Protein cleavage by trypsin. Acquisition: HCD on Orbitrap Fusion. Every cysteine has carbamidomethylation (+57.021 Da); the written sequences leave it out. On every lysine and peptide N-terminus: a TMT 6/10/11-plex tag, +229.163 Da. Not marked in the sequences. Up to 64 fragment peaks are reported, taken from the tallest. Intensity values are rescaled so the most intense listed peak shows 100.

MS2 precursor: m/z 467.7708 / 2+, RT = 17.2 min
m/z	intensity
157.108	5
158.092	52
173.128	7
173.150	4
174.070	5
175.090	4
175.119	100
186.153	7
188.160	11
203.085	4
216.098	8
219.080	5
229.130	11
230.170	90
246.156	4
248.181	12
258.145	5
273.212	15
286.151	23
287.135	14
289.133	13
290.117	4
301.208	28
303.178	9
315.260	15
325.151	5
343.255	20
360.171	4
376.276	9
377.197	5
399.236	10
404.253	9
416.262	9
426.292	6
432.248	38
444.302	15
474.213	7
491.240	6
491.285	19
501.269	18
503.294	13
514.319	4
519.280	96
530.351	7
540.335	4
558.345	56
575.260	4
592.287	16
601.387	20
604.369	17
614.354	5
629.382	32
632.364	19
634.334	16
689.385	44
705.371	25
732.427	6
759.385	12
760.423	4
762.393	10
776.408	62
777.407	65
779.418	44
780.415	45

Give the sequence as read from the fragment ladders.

The precursor ion (m/z 467.7708, charge 2+) has a neutral mass of 933.527 Da.

Starting from water plus a proton (19.018), the y series reads from the C-terminus:
y1 175.119: +156.101 = R
y2 246.156: +71.037 = A
y3 303.178: +57.022 = G
y4 416.262: +113.084 = L/I
y5 503.294: +87.032 = S
y6 634.334: +131.040 = M
Subtract the last y ion from the whole peptide (MH+): 300.20 = A with the terminal +229.16

b series, N-terminal residue first, counted from a proton (1.007):
b1 301.208: +300.201 = A with the terminal +229.16
b2 432.248: +131.040 = M
b3 519.280: +87.032 = S
b4 632.364: +113.084 = L/I
b5 689.385: +57.021 = G
b6 760.423: +71.038 = A
Step from the last b ion to MH+ less water: 156.10 = R

The peptide in the match is AMSIGAR, at 933.527 Da by calculation. The steps do not tell L from I, so the letters chosen there are not shown by the ladders.

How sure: almost certain
Assignments: 175.12 [y1]; 246.16 [y2]; 303.18 [y3]; 416.26 [y4]; 503.29 [y5]; 634.33 [y6]; 301.21 [b1]; 432.25 [b2]; 519.28 [b3]; 632.36 [b4]; 689.39 [b5]; 760.42 [b6]; 157.11 [y1-18]; 158.09 [y1-17]; 229.13 [y2-17]; 286.15 [y3-17]; 399.24 [y4-17]; 501.27 [b3-18]; 614.35 [b4-18]; 273.21 [a1]; 404.25 [a2]; 491.29 [a3]; 604.37 [a4]; 732.43 [a6]; 219.08 [internal MS]; 258.15 [internal SIG]; 230.17 [intact tag]